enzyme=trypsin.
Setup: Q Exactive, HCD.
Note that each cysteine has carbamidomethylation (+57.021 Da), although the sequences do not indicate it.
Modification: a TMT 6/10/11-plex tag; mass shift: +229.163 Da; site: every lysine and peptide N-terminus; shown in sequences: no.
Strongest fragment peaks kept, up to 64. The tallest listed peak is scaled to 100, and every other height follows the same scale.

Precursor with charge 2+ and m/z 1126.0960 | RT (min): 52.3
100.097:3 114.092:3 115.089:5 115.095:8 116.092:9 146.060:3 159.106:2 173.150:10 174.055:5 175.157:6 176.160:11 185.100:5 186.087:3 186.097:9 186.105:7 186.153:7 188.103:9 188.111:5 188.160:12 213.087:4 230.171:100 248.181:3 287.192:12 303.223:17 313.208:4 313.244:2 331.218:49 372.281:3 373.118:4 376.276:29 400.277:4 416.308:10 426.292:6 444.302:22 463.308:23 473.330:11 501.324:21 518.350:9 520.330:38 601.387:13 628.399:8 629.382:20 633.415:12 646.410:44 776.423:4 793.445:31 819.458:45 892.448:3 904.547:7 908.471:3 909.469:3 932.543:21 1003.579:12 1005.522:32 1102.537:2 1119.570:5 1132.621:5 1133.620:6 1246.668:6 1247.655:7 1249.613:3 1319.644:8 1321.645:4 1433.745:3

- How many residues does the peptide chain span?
  A total of 16 residues.

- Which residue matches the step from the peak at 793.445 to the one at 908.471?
  With a residue mass of 115.027, aspartate (D) matches the gap of 115.026.

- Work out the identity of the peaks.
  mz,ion
376.276,y1
463.308,y2
520.330,y3
633.415,y4
793.445,y5
908.471,y6
1005.522,y7
1119.570,y8
1319.644,y10
331.218,b1
444.302,b2
501.324,b3
629.382,b4
819.458,b5
932.543,b6
1003.579,b7
1132.621,b8
1246.668,b9
776.423,y5-17
1102.537,y8-17
426.292,b2-18
303.223,a1
416.308,a2
473.330,a3
601.387,a4
904.547,a6
186.087,internal GQ
213.087,internal PD
373.118,internal PDC
230.171,whole tag
909.469,y6 isotope
1133.620,b8 isotope

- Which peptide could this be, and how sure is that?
  TLGQW(+3.99)IAENPDCLGSK
Conf.: 90%
Alternative assignments: none